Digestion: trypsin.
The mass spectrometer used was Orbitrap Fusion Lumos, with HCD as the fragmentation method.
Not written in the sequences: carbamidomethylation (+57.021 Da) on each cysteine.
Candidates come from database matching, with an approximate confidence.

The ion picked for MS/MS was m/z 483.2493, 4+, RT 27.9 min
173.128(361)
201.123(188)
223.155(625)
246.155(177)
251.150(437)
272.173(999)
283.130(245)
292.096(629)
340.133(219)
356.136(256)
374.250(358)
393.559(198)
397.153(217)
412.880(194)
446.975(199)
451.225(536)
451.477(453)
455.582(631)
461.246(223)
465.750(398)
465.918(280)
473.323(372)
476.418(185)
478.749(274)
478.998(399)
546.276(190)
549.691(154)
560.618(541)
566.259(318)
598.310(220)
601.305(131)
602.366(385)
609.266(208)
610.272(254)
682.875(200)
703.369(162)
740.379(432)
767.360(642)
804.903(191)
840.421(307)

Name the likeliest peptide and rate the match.
HIAEDADRKYEEVARK [0.99]

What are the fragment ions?
m/z 223.155: a_2
m/z 251.150: b_2
m/z 374.250: y_3
m/z 393.559: y_9^3
m/z 451.225: b_4
m/z 455.582: y_11^3
m/z 473.323: y_4
m/z 478.749: precursor-18^4
m/z 478.998: precursor-17^4
m/z 560.618: y_14^3
m/z 566.259: b_5
m/z 598.310: y_15^3
m/z 602.366: y_5
m/z 682.875: y_11^2
m/z 740.379: y_12^2
m/z 804.903: y_13^2
m/z 840.421: y_14^2